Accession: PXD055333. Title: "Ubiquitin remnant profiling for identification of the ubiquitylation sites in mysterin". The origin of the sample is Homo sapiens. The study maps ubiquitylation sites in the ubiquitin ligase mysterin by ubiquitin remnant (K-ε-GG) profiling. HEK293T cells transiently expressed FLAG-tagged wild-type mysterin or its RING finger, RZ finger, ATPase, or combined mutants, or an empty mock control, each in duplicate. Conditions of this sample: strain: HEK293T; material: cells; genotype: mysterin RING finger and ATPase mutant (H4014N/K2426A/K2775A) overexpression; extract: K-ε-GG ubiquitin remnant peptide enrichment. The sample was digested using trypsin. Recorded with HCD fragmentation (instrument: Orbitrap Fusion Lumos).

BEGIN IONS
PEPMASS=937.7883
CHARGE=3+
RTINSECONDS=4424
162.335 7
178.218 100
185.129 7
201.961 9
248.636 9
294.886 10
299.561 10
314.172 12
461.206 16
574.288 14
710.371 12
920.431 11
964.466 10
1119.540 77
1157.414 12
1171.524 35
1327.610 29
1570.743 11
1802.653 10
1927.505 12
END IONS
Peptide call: IAELM(+15.99)PGASGAEVK(+114.04)GVC(+57.02)TEAGMYALR (0.60)
Marked peaks: y21++ (1119.54), y10+ (1171.52), y12+ (1327.61), internal-AELM(+15.99) (461.21), b5+ (574.29), y6+ (710.37), b3+ (314.17), b2+ (185.13)